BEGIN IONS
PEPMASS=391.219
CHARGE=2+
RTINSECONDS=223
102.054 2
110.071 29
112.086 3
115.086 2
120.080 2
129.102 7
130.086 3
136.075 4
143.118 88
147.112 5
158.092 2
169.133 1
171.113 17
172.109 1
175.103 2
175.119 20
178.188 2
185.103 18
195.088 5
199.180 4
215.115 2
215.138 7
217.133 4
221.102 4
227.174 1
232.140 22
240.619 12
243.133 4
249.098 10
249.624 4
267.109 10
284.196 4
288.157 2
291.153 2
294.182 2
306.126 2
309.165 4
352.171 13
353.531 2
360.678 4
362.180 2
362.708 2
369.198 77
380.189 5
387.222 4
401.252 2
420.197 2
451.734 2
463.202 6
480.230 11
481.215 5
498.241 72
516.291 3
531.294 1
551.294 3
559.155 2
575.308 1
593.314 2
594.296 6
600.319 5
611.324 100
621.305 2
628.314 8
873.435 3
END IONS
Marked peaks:
175.119	y1 +R
232.140	y2 +G
369.198	y3 +H
498.241	y4 +E
249.624	y4(2+)
611.324	y5 +L
362.708	y6(2+) +L
171.113	b2 +GL
284.196	b3 +L
158.092	y1-17
215.115	y2-17
352.171	y3-17
480.230	y4-18
481.215	y4-17
240.619	y4-18(2+)
593.314	y5-18
594.296	y5-17
143.118	a2
195.088	HG internal
199.180	LL-28 internal
215.138	LE-28 internal
227.174	LL internal
243.133	LE internal
249.098	EH-18 internal
267.109	EH internal
362.180	LEH-18 internal
380.189	LEH internal
102.054	imm. E
110.071	imm. H
112.086	imm. R-17
Likeliest peptide: GLLEHGR
ID confidence: 0.99
Mods: none | Calculated monoisotopic mass: 780.4242 Da | Bond coverage: 6 of 6 | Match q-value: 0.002 | Precursor neutral mass: 780.423 Da

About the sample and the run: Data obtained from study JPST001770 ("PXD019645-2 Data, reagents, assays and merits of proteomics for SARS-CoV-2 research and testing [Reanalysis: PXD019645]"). The proteins had been digested by trypsin. Instrument: Orbitrap Fusion Lumos.